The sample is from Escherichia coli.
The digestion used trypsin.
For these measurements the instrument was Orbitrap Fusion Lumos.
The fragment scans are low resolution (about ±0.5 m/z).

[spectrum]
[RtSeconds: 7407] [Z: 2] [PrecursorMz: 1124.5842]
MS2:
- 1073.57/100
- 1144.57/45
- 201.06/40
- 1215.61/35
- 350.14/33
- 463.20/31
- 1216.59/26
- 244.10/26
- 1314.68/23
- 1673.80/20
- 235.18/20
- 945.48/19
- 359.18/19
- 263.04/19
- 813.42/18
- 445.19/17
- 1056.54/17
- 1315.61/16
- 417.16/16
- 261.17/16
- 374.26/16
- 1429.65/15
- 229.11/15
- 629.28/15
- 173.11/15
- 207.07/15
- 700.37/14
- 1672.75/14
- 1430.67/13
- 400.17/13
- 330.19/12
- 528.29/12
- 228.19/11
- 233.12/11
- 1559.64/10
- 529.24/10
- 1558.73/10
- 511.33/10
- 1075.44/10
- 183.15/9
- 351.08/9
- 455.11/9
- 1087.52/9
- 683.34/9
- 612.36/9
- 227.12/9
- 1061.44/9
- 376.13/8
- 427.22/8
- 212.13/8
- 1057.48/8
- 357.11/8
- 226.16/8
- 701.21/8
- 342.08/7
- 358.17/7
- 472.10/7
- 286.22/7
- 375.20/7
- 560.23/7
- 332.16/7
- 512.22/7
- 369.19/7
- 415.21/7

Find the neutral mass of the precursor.
Neutral mass: 2247.154 Da; formula: (m/z − 1.00728) × 2.

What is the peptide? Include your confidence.
LSFDINEDVAAPYIATGARPK 99%

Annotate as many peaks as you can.
a2 173.11 | b2-H2O 183.15 | b2 201.06 | y2-H2O 226.16 | y2-NH3 227.12 | y2 244.10 | b3-H2O 330.19 | y3 400.17 | b4-H2O 445.19 | b4 463.20 | y5-NH3 511.33 | y5 528.29 | y6-NH3 612.36 | y6 629.28 | y7-NH3 683.34 | y7 700.37 | y7 13C 701.21 | y8 813.42 | y10-NH3 1056.54 | y10-NH3 13C 1057.48 | y10 1073.57 | b10-NH3 1087.52 | y11 1144.57 | y12 1215.61 | y12 13C 1216.59 | y13 1314.68 | y13 13C 1315.61 | y14 1429.65 | y14 13C 1430.67 | y15 1558.73 | y15 13C 1559.64 | y16 1672.75

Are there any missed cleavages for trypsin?
No, none.

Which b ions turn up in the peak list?
b2 and b4.

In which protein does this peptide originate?
Phosphoribosylformylglycinamidine synthase (purL, Q8XA46), residues 1021 to 1041.